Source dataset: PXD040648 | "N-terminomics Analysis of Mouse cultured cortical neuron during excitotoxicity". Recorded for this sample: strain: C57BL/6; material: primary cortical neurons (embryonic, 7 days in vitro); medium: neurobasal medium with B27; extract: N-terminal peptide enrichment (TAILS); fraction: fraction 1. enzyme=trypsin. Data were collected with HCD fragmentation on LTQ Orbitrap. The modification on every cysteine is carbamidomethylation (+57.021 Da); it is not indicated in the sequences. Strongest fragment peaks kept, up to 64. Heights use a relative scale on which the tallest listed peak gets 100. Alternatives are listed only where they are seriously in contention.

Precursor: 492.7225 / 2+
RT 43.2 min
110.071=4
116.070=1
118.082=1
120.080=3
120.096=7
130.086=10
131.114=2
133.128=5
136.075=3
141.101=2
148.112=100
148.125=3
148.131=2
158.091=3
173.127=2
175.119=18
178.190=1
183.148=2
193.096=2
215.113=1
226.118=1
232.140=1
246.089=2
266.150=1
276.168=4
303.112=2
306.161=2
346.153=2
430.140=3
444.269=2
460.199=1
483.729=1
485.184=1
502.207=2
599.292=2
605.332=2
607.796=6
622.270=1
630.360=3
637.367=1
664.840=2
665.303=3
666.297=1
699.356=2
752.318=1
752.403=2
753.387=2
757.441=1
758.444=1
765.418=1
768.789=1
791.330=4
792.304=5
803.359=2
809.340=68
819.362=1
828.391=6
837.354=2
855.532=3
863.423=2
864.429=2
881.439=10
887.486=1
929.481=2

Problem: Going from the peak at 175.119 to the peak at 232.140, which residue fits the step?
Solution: Gap of 57.021 observed, consistent with residue mass 57.021 for glycine (G).

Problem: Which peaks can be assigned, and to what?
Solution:
mz,ion
175.119,y1 +R
232.140,y2 +G
752.318,y7
809.340,y8 +G
622.270,b6
158.091,y1-NH3
215.113,y2-NH3
346.153,y3-NH3
460.199,y4-NH3
791.330,y8-H2O
148.112,a1
246.089,internal MN
303.112,internal GMN
120.080,immonium F

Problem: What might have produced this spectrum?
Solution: [Dimethyl]-FGSGMNMGR
Probability: 0.90